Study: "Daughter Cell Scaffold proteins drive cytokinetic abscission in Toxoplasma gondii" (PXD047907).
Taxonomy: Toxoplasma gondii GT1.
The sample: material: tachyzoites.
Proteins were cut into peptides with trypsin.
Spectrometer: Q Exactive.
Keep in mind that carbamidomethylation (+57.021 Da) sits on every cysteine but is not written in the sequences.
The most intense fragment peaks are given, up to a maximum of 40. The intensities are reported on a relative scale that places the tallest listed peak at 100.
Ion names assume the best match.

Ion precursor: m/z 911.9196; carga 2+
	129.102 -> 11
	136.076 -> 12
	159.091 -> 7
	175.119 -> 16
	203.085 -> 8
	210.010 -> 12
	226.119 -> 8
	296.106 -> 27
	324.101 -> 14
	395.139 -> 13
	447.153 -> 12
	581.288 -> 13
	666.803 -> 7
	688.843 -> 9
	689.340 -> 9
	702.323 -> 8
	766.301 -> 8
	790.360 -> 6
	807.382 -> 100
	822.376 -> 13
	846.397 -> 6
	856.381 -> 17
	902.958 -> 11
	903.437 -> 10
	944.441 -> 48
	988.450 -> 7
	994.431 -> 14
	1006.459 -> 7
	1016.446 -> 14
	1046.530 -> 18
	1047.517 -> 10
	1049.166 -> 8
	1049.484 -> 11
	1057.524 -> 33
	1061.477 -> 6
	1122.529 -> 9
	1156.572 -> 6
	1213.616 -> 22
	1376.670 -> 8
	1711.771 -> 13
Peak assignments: {"136.076": "Imm-Y", "175.119": "y(1)", "203.085": "b(2)", "447.153": "b(4)", "581.288": "y(5)", "688.843": "y(12)²⁺", "689.340": "y(12)²⁺+i", "766.301": "b(7)", "790.360": "y(7)-NH3", "807.382": "y(7)", "846.397": "y(15)²⁺", "944.441": "y(8)", "988.450": "a(9)", "1016.446": "b(9)", "1057.524": "y(9)", "1213.616": "y(11)", "1376.670": "y(12)"}
Rank 1: MAEDYGVLHPEGMAFR (99%)
Modifications: none
Chemical formula: C80H119N21O24S2
Precursor error: +3.7 ppm
Protein: Putative alkyl hydroperoxide reductase/ Thiol specific antioxidant/ Mal allergen (TGGT1_217890, A0A125YNG7)
Position in protein: 111-126
Observed mass: 1821.825 Da
Residues whose order the peaks leave open: E3-D4, G6-V7, P10-E11, G12-F15